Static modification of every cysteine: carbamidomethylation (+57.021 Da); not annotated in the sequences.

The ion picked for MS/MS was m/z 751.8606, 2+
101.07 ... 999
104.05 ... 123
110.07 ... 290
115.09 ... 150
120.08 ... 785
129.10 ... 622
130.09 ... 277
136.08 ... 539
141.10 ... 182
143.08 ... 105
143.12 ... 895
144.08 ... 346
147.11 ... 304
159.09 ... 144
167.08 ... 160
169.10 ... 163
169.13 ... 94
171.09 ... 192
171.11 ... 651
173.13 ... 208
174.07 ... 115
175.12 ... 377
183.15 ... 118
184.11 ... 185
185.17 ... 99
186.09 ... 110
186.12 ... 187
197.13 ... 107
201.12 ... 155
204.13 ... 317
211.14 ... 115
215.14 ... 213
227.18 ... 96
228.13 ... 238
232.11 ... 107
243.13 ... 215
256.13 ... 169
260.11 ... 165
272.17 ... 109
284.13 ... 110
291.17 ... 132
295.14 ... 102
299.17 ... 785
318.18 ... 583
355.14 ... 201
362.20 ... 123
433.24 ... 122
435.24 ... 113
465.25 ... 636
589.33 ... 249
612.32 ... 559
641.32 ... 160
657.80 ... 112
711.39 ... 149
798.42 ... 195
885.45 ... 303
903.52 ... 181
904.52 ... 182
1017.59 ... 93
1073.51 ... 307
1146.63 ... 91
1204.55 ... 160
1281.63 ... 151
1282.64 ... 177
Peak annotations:
y2	204.13
y3	318.18
y4	465.25
y5	612.32
y6	711.39
y7	798.42
y8	885.45
y10	1073.51
y11	1204.55
b2	171.11
b3	299.17
y2-H2O	186.12
y12-H2O(2+)	657.80
a2	143.12
immonium Q	101.07
immonium M	104.05
immonium F	120.08
Proposed sequence: AVQMGMSSVFFNKG (prob. 99%)
Mods: none; Formula: C66H103N17O19S2; Error: +0.6 ppm; Explained intensity: 47%; Cleavages seen: 10 of 13; Protein match: Cytosolic 10-formyltetrahydrofolate dehydrogenase (ALDH1L1, O75891); Precursor neutral mass: 1501.707 Da; Residues whose order the peaks leave open: A1-V2, G5-M6, K13-G14

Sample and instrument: Source species: Homo sapiens. Conditions of this sample: material: liver tissue; method: LC-MS/MS, Q Exactive HF. MS/MS fragmentation: HCD.